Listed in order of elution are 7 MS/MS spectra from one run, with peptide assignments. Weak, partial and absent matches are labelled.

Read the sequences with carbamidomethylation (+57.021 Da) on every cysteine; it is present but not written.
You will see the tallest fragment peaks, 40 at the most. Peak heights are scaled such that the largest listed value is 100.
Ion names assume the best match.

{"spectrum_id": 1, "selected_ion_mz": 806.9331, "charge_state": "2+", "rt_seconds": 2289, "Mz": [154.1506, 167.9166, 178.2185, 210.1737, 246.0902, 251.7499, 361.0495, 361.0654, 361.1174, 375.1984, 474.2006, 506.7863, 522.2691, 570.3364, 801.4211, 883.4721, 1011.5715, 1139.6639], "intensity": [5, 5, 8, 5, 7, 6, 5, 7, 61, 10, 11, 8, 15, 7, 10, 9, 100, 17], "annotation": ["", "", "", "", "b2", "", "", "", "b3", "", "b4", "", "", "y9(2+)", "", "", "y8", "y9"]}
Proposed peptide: MNDIKPIWQRPSK (confidence 90%)
Explained intensity: 68%; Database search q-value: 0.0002; Protein's organism: Homo sapiens; Observed mass: 1611.852 Da; Peptide ends: one end was not made by the enzyme

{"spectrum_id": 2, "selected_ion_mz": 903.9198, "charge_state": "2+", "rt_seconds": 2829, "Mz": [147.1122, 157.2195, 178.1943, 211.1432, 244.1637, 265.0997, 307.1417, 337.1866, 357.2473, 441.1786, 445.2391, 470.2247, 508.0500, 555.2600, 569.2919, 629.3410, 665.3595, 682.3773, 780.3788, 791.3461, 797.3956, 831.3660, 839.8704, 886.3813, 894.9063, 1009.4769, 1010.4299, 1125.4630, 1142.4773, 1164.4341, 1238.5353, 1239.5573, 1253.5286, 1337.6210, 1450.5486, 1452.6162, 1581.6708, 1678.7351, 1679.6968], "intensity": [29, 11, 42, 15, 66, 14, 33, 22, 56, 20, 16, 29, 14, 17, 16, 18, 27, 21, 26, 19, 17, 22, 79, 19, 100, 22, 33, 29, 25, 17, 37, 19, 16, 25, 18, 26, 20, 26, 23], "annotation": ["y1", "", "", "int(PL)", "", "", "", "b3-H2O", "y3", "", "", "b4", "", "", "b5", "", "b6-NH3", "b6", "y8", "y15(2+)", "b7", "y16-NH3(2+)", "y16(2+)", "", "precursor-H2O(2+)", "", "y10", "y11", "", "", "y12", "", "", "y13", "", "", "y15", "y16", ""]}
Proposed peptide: KPEDVLDDDDAGSAPLK and a sodium ion in place of a proton (+21.982 Da), position not fixed by the fragments (confidence 90%)
Protein's organism: Homo sapiens; Observed mass: 1805.825 Da

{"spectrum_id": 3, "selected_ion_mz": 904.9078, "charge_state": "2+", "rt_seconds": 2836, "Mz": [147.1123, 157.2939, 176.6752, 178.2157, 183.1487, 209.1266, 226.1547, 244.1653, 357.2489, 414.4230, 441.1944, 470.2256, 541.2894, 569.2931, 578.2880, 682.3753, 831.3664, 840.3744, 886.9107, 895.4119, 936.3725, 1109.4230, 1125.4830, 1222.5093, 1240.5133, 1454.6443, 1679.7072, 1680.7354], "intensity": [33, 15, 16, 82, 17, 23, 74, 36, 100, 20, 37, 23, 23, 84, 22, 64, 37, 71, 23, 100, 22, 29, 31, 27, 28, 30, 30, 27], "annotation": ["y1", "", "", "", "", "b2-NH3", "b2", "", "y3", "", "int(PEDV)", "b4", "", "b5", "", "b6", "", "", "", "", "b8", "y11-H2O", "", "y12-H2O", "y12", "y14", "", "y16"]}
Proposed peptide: KPEDVLDDDDAGSAPLK + an aluminium ion in place of three protons (+23.958 Da) (site open) (confidence 90%)
Protein's organism: Homo sapiens; Observed mass: 1807.801 Da

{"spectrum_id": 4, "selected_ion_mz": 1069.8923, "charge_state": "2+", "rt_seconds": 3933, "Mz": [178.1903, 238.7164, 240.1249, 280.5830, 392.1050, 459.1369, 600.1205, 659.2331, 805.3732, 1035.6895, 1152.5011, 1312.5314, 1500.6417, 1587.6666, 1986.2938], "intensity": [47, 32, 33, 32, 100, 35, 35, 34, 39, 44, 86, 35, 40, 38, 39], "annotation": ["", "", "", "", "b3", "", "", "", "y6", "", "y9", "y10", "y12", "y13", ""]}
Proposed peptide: CACCSTSCPSYWWNGDK (confidence 90%)
Explained intensity: 51%; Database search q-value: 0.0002; Protein's organism: Homo sapiens; Observed mass: 2137.770 Da; Peptide ends: one end was not made by the enzyme

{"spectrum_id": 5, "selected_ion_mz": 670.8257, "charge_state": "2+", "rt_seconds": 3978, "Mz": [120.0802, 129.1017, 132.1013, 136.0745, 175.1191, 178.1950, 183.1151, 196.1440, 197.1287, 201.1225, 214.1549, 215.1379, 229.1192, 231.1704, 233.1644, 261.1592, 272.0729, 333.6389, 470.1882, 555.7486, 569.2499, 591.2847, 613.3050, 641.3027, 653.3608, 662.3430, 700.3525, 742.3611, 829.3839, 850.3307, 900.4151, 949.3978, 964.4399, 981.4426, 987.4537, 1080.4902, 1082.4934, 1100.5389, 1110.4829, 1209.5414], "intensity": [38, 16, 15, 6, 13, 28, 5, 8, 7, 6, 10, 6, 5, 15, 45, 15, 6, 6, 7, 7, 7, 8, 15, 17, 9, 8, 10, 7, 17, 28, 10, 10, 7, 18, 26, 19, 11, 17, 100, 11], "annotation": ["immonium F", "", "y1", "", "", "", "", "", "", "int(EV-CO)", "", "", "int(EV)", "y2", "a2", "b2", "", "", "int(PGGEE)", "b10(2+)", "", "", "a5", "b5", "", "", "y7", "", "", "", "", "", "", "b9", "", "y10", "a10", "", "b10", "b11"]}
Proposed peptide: FLNEHPGGEEVL (confidence 80%)
Observed mass: 1339.637 Da

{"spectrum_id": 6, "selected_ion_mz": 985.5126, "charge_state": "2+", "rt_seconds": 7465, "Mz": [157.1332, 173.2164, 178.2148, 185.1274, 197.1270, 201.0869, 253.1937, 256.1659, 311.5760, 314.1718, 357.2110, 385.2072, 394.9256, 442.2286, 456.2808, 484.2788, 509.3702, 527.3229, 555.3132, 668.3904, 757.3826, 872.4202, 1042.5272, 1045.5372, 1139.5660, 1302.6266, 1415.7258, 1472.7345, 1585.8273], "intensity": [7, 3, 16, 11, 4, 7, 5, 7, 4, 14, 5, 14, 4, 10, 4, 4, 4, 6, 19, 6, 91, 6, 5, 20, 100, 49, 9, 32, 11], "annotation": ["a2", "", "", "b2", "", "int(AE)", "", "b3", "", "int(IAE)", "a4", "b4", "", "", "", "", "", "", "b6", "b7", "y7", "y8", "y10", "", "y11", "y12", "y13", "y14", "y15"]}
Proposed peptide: AIAELGIYPAVDPLD[Dehydrated]STSR (confidence 35%); else AIAELGIYPAVDPLDST[Dehydrated]SR (confidence 15%); else AIAELGIYPAVDPLDSTS[Dehydrated]R (confidence 15%); else AIAELGIYPAVDPLDS[Dehydrated]TSR (confidence 15%)
The site of the modification is ambiguous.
Protein's organism: Homo sapiens; Observed mass: 1969.011 Da

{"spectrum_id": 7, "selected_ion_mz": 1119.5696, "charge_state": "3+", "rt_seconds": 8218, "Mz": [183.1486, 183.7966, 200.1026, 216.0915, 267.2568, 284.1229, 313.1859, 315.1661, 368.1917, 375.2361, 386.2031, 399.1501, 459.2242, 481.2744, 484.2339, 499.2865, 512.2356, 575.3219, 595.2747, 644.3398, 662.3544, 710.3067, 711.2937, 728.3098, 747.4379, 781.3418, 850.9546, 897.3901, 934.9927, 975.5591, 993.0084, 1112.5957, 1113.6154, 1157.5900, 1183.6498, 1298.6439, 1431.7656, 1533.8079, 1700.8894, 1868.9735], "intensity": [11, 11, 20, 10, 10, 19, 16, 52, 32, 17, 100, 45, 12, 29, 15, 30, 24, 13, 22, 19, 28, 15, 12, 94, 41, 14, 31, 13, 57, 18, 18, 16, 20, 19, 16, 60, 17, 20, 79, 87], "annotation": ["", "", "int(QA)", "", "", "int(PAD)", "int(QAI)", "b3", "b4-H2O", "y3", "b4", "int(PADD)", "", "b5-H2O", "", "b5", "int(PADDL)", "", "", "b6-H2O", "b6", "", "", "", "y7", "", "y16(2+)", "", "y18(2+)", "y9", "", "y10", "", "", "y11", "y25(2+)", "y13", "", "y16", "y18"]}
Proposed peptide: SVQAIYVPADDLTDPAPATTFAHLDATTVLSR (confidence 90%)
Explained intensity: 72%; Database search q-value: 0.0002; Protein's organism: Homo sapiens; Observed mass: 3355.687 Da; Peptide ends: one end was not made by the enzyme

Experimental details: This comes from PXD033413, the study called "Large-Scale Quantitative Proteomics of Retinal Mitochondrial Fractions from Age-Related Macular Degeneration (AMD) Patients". Material from Homo sapiens was analysed. Sample conditions: material: retinal pigment epithelium, organelle-enriched fraction; clinical group: early AMD (Minnesota Grading System stage 2). Protein digestion was performed with trypsin. Instrument | Orbitrap Fusion Lumos.